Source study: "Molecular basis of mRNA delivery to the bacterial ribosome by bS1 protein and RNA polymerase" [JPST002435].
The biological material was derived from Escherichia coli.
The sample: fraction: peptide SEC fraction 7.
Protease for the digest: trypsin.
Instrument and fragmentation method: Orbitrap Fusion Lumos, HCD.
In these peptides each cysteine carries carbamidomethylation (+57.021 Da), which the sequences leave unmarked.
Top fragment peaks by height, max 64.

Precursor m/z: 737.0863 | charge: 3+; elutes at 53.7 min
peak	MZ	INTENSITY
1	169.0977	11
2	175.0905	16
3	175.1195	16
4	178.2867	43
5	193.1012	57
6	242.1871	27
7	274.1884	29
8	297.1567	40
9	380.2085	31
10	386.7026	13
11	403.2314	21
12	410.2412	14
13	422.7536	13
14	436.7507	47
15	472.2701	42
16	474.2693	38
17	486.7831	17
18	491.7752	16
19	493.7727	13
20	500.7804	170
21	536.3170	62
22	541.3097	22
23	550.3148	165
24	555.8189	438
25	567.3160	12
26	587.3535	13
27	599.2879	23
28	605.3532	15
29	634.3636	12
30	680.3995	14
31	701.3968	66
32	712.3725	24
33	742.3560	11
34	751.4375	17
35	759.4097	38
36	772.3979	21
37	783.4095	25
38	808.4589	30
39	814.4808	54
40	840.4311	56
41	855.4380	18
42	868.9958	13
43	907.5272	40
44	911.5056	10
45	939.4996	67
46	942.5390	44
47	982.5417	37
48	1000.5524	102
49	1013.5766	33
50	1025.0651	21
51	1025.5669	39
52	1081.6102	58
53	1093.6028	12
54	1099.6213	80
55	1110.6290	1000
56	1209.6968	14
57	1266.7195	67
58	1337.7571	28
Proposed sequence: AFAVAIEQAVQAVQRQVPQR [0.60]
Peak annotations: 1000.5524 b10; 1081.6102 y9; 982.5417 b10-H2O; 541.3097 y9++; 175.1195 y1; 605.3532 y10++; 1209.6968 y10; 911.5056 y7